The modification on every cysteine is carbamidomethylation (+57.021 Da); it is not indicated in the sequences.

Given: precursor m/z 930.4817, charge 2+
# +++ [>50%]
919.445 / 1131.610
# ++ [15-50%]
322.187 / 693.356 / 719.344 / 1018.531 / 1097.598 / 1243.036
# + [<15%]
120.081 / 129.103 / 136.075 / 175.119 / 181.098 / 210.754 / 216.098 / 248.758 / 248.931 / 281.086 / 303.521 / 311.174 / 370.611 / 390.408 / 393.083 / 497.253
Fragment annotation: 120.081 imm. F, 175.119 y1, 216.098 b3, 311.174 b4-H2O, 322.187 y2, 719.344 y7, 1018.531 y10, 1131.610 y11
Best candidate: SAGLSANQLVTVPGAGDFR
Assignment confidence: very likely, 90%
Modifications: none | Molecular formula: C80H130N24O27 | Calculated monoisotopic mass: 1858.9537 Da | Precursor error: -2.6 ppm | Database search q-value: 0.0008 | Source protein: Bms1-type G domain-containing protein (CHLRE_16g673700v5, A0A2K3CVJ5) | Protein's organism: Chlamydomonas reinhardtii

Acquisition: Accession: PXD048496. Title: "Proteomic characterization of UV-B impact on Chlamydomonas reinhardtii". Taxon: Chlamydomonas reinhardtii. Sample conditions: material: cells, membrane-enriched pellet; treatment: control (UV-B blocked); time: 16 h; medium: High Salt Medium. Proteolytic enzyme: trypsin. Which instrument? Q Exactive HF.